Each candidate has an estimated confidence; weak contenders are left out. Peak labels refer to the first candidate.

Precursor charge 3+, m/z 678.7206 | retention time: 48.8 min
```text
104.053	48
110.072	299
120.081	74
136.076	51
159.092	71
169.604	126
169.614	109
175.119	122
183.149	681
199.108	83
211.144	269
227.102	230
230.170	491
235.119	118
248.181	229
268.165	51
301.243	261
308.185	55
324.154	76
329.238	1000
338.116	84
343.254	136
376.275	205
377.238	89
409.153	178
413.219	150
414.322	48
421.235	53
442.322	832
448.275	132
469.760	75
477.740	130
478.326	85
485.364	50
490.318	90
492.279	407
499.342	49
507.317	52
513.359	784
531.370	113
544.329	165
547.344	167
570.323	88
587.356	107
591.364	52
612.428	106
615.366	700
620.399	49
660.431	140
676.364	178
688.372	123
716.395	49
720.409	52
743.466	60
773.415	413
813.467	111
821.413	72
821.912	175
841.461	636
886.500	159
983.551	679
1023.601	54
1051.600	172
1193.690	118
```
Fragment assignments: 175.12 [y1 +R], 587.36 [y5], 716.40 [y6 +E], 773.42 [y7 +G], 886.50 [y8 +L], 983.55 [y9 +P], 492.28 [y9++], 1193.69 [y11 +PL], 343.25 [b1 +[+229.1629]-L], 544.33 [b3 +SN], 615.37 [b4 +A], 841.46 [b6 +PE], 1051.60 [b8 +PL], 570.32 [y5-NH3], 813.47 [a6], 1023.60 [a8], 268.17 [internal-PLG], 324.15 [internal-PEP], 230.17 [whole tag]
Top candidate: [+229.1629]-LSNAPEPLPLGEGEILR - 99%
PTMs: a TMT 6/10/11-plex tag on the N-terminus | Chemical formula: C88[13C]4H153N22[15N]O28 | Monoisotopic mass: 2033.1360 Da | Precursor error: +2.0 ppm | Bond coverage: 10 of 16 | Protein match: 1-deoxy-D-xylulose-5-phosphate synthase (dxs, A0ABX6NLU3) | Protein's organism: Oceanidesulfovibrio marinus | Order taken from the database: S2-N3, P5-E6, P7-L8, G13-L16

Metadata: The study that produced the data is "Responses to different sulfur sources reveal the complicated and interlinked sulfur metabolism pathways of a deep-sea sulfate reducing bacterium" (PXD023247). Sample: Oceanidesulfovibrio marinus. The sample: run type: fraction series; strain: CS1; material: cells. Peptides were produced with trypsin as the protease. For these measurements the instrument was Q Exactive Plus and fragmentation was done by HCD.